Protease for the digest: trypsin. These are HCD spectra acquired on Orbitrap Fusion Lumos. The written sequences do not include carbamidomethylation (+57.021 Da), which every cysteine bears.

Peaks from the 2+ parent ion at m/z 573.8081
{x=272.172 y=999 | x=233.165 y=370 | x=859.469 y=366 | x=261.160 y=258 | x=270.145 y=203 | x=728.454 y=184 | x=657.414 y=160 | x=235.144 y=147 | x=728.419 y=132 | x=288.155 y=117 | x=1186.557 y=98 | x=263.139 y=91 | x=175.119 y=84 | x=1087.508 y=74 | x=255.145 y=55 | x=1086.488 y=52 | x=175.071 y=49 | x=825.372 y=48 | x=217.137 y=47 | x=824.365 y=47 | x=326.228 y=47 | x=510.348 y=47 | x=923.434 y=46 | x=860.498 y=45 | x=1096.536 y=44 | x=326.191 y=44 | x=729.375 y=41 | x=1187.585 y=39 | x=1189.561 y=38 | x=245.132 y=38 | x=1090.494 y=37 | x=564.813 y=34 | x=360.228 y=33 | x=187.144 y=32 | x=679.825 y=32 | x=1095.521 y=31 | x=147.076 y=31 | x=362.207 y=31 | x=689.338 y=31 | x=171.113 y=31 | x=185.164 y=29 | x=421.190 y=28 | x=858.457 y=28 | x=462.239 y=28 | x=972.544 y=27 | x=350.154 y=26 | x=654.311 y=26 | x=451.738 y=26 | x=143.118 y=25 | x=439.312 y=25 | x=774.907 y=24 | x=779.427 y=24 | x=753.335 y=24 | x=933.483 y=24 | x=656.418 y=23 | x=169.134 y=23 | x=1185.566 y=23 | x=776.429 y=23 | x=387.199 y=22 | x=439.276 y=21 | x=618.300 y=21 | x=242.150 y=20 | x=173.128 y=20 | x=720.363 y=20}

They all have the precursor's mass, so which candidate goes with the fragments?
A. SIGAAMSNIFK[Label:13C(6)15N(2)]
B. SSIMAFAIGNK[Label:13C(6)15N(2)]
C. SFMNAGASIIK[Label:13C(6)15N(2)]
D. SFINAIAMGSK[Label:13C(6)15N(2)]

Option B. Counting the matched b and y ions gives 1 for A, 6 for B, 0 for C and 1 for D.

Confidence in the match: very high, 99%
Peak identities: y(3) +GNK[Label:13C(6)15N(2)] = 326.19, y(4) +I = 439.28, y(7) +AFA = 728.42, y(9) +IM = 972.54, b(2) +SS = 175.07, b(3) +I = 288.16, b(3)-H2O = 270.15, a(2) = 147.08, internal AIG = 242.15, internal MAF = 350.15, internal MAFA = 421.19